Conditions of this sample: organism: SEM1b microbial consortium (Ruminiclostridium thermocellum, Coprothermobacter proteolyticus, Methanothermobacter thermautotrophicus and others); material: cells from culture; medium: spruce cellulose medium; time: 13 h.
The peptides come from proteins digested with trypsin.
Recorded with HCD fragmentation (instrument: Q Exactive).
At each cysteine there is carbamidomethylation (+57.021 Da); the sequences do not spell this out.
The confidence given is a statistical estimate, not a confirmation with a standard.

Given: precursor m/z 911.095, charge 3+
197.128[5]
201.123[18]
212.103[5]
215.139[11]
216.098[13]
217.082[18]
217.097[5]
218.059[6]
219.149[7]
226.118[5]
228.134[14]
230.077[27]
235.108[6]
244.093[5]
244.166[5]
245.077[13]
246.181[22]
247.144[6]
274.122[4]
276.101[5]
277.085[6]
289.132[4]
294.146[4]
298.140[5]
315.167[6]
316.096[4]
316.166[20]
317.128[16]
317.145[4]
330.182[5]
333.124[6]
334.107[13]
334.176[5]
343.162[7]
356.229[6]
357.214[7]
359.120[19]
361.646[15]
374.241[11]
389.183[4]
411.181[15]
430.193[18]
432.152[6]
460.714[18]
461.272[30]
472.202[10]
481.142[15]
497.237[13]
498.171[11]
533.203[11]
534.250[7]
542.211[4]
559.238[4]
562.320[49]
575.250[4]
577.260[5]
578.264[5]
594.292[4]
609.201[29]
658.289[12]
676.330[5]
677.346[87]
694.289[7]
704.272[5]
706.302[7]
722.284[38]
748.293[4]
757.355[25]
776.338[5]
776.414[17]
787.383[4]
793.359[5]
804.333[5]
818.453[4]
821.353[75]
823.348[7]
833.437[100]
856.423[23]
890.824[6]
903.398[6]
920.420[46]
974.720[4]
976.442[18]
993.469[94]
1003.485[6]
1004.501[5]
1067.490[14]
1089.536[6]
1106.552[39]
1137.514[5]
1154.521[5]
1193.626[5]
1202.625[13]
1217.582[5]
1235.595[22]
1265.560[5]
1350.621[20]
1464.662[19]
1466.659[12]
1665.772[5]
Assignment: M[Oxidation]EGM[Oxidation]QIVVFSLNDEICGVDTSQVK
Certainty: 99%
Mods: oxidation on M1 and oxidation on M4
Formula: C114H187N29O42S3
Calculated monoisotopic mass: 2730.2551 Da
Explained intensity: 82%
Backbone bonds with an ion: 21 of 23
Protein match: CheW protein (Cthe_0878, A3DDT3)
Species: Acetivibrio thermocellus
Residues the ladder does not order: M1-E2, V23-K24
Marked peaks:
246.18,y2
374.24,y3
461.27,y4
562.32,y5
677.35,y6
776.41,y7
833.44,y8
993.47,y9
497.24,y9(2+)
1106.55,y10
1235.60,y11
1350.62,y12
1464.66,y13
277.09,b2
334.11,b3
481.14,b4
609.20,b5
722.28,b6
821.35,b7
920.42,b8
1067.49,b9
1154.52,b10
356.23,y3-18
357.21,y3-17
976.44,y9-17
1217.58,y11-18
316.10,b3-18
658.29,b6-64
704.27,b6-18
757.36,b7-64
804.33,b7-17
856.42,b8-64
903.40,b8-17
1003.49,b9-64
694.29,a6
793.36,a7
201.12,SL internal
216.10,SQ internal
217.08,DT internal
217.10,FS-18 internal
218.06,CG internal
219.15,VF-28 internal
228.13,LN internal
230.08,ND internal
235.11,FS internal
245.08,DE internal
247.14,VF internal
274.12,IC internal
276.10,M[Oxidation]Q internal
315.17,SLN internal
316.17,VFS-18 internal
317.13,CGV internal
317.15,TSQ internal
333.12,GM[Oxidation]Q internal
334.18,VFS internal
343.16,LND internal
359.12,NDE internal
389.18,M[Oxidation]QI internal
430.19,SLND internal
432.15,CGVD internal
472.20,LNDE internal